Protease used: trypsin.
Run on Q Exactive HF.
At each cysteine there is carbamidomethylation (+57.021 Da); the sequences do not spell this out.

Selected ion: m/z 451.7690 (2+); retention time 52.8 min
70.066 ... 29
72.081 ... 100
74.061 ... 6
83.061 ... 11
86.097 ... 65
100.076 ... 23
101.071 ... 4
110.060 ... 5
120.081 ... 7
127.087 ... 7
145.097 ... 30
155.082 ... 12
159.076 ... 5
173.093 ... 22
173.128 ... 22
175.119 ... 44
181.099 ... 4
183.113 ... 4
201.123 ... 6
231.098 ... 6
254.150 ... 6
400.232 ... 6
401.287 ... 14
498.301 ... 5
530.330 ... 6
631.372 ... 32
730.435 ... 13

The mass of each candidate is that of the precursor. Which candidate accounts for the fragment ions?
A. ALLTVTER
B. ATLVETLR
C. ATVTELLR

Candidate C, ATVTELLR. Looking at matched b and y ions, we get 1 for A, 3 for B and 6 for C.

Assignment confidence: very strong, 99%
What each peak is: 72.081 = Imm-V, 74.061 = Imm-T, 86.097 = Imm-L/I, 145.097 = a2, 155.082 = b2-H2O, 173.093 = b2, 173.128 = TV-CO internal, 175.119 = y1, 183.113 = TV-H2O internal, 201.123 = TV internal, 231.098 = TE internal, 254.150 = b3-H2O, 401.287 = y3, 530.330 = y4, 631.372 = y5, 730.435 = y6